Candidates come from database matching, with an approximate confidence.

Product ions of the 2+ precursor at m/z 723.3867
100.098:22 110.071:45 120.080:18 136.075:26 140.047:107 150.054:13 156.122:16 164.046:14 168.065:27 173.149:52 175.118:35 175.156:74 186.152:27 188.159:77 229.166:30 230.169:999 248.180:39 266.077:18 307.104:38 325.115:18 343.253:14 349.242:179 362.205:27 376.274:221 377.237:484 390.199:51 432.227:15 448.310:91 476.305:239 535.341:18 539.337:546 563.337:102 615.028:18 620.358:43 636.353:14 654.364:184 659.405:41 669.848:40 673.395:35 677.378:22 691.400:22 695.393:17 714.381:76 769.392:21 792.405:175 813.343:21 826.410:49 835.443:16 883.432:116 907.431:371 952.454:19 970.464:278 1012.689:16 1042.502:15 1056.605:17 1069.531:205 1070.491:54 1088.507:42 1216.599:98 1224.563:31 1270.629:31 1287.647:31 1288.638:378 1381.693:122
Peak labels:
ion	m/z
y1 +K[TMT6plex]	376.274
y2 +Y	539.337
y3 +D	654.364
y4 +D	769.392
y5 +G	826.410
y6 +G	883.432
y7 +S	970.464
y8 +V	1069.531
b1 +[TMT6plex]-F	377.237
b2 +V	476.305
b3 +S	563.337
b4 +G	620.358
b5 +G	677.378
b6 +D	792.405
b7 +D	907.431
b8 +Y	1070.491
y3-H2O	636.353
y7-H2O	952.454
a1	349.242
a2	448.310
a3	535.341
a8	1042.502
parent-H2O^2+	714.381
imm. F	120.080
imm. Y	136.075
whole tag	230.169
Leading candidate: [TMT6plex]-FVSGGDDYK[TMT6plex], probability 0.99
Modifications: a TMT 6/10/11-plex tag on the N-terminus and a TMT 6/10/11-plex tag on K9 | Error: -1.1 ppm | Share of listed intensity explained: 72% | Bond coverage: 8 of 8 | Protein match: Coatomer subunit alpha (NEMVEDRAFT_v1g187173, A7S9A4) | Protein's organism: Nematostella vectensis | Observed mass: 1444.759 Da | Cleavage: one end was not made by the enzyme

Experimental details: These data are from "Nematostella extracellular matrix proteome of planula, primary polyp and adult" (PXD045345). Sample organism: Nematostella vectensis. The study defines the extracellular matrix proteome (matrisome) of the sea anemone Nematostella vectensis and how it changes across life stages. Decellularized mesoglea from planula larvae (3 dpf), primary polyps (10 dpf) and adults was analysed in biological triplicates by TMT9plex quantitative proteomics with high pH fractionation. The sample: material: decellularized mesoglea (extracellular matrix). Digest: trypsin. For these measurements the instrument was Q Exactive.